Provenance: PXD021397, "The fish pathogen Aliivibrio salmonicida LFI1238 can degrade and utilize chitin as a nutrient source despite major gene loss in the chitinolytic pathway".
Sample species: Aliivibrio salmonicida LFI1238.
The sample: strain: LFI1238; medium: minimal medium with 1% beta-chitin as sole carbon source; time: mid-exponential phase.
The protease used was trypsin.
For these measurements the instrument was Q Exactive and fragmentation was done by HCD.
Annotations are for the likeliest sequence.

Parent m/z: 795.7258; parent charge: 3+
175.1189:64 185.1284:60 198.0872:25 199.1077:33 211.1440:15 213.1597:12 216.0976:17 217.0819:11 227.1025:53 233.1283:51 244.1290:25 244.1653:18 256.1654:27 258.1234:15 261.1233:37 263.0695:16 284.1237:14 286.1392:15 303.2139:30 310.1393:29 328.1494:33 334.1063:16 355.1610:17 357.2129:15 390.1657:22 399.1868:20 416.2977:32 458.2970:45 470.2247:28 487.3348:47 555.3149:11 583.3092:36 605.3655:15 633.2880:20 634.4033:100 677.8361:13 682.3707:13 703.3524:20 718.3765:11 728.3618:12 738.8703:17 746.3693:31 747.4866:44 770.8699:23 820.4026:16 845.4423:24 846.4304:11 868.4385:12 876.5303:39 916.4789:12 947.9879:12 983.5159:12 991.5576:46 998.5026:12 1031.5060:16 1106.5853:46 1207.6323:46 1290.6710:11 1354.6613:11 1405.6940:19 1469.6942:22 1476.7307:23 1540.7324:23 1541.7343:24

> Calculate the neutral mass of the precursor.
Mass (neutral) 2384.156 Da, computed as (m/z − 1.00728) × 3.

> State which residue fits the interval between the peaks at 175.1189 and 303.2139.
The interval measures 128.0950 and matches lysine (K), residue mass 128.0950.

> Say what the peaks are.
175.1189 (y1) | 185.1284 (int. AL) | 199.1077 (int. PE-CO) | 213.1597 (int. LV) | 217.0819 (int. TD) | 227.1025 (int. PE) | 233.1283 (a2) | 244.1290 (int. TAA) | 256.1654 (int. AAL) | 261.1233 (b2) | 263.0695 (int. DM(ox)) | 286.1392 (int. VAD) | 303.2139 (y2) | 310.1393 (int. PET-H2O) | 328.1494 (int. PET) | 334.1063 (int. ADM(ox)) | 357.2129 (int. TAAL) | 390.1657 (b3) | 399.1868 (int. PETA) | 416.2977 (y3) | 470.2247 (int. PETAA) | 487.3348 (y4) | 583.3092 (int. PETAAL) | 633.2880 (b6) | 634.4033 (y5) | 677.8361 (y11++) | 718.3765 (a7) | 728.3618 (b7-H2O) | 738.8703 (y13-CH4SO++) | 746.3693 (b7) | 747.4866 (y6) | 770.8699 (y13++) | 820.4026 (y14++) | 845.4423 (b8) | 868.4385 (y15-NH3++) | 876.5303 (y7) | 916.4789 (b9) | 947.9879 (y17++) | 991.5576 (y8) | 998.5026 (y18++) | 1031.5060 (b10) | 1106.5853 (y9) | 1207.6323 (y10) | 1290.6710 (y11-CH4SO) | 1354.6613 (y11) | 1405.6940 (y12-CH4SO) | 1469.6942 (y12) | 1476.7307 (y13-CH4SO) | 1540.7324 (y13) | 1541.7343 (y13 iso1)

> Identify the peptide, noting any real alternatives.
YPETAALVADM(ox)TDDEIFALKR [0.99]

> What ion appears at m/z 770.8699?
That's y13++ at m/z 770.8699, in other words the last 13 residues (ADMTDDEIFALKR), charge 2+.